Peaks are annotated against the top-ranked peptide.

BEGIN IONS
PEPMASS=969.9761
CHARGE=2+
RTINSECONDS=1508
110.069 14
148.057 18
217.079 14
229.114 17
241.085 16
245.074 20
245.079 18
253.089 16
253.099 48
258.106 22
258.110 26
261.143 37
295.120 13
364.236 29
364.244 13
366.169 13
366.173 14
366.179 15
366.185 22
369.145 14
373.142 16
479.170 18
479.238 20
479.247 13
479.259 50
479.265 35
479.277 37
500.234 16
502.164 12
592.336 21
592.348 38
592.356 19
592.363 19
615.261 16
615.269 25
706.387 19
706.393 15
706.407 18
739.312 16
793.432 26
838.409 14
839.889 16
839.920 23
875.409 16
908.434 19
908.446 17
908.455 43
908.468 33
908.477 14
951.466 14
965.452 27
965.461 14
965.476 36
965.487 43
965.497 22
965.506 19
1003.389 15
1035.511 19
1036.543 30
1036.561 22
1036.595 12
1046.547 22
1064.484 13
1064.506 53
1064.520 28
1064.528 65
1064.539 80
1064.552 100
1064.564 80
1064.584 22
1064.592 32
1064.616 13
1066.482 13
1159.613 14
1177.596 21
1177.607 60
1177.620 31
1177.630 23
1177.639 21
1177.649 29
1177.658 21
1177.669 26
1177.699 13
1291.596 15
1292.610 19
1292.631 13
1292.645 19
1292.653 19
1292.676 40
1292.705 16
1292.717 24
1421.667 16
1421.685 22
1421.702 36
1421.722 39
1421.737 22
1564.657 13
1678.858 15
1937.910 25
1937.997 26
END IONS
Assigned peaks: y1 148.06, y2 261.14, y7 875.41, b3 364.24, b4 479.26, b5 592.35, b6 706.39, b7 793.43, b8 908.45, b9 965.48, b10 1064.54, b11 1177.62, b12 1292.65, b13 1421.69, b15^2 839.89, y4-18 500.23, b10-18 1046.55, b11-18 1159.61, a10 1036.54, internal LHD 366.18, imm H 110.07
Proposed sequence: ILHDINSDGVLDEQELE, 99%
Mods: none; Calculated mass: 1937.9218 Da; Share of listed intensity explained: 23%; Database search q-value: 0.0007; Species: Homo sapiens; Measured neutral mass: 1937.938 Da; Order not fixed by the main ion series: I1-H3, Q14-E15

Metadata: The sample was taken from Homo sapiens. Sample details: run type: fraction series; strain: IHW09063; material: HLA-homozygous B lymphoblastoid cells; medium: RPMI with 15% fetal bovine serum and sodium pyruvate; extract: HLA-DQ-bound peptides (SPVL3 antibody affinity eluate); fraction: RP-HPLC fraction 21. Enzyme: none (no digestion step). Recorded on TripleTOF 5600.